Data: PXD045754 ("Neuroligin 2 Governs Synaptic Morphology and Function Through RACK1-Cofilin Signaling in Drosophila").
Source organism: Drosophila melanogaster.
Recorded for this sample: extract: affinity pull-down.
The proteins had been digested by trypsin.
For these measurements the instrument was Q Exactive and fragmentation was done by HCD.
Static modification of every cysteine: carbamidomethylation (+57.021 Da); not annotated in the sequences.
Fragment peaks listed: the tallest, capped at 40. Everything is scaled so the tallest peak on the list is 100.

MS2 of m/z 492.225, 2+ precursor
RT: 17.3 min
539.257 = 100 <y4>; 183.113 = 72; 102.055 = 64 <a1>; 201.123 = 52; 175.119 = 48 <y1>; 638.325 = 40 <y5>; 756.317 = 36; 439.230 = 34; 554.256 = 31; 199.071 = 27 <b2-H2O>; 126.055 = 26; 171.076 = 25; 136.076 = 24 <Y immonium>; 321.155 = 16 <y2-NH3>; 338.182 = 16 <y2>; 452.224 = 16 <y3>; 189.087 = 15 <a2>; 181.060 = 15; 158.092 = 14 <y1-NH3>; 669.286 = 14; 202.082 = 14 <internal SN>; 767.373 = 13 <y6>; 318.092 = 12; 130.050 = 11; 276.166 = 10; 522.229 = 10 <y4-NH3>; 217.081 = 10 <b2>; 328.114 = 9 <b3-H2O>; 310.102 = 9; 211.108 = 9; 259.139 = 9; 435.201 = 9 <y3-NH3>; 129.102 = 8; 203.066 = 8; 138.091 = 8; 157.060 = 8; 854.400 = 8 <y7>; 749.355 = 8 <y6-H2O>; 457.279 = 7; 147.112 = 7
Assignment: ESEVSNYR
Chance of being right: 99%
Modifications: none
Chemical formula: C40H62N12O17
Calculated mass: 982.4356 Da
Explained intensity: 53%
Order not shown by the fragments: none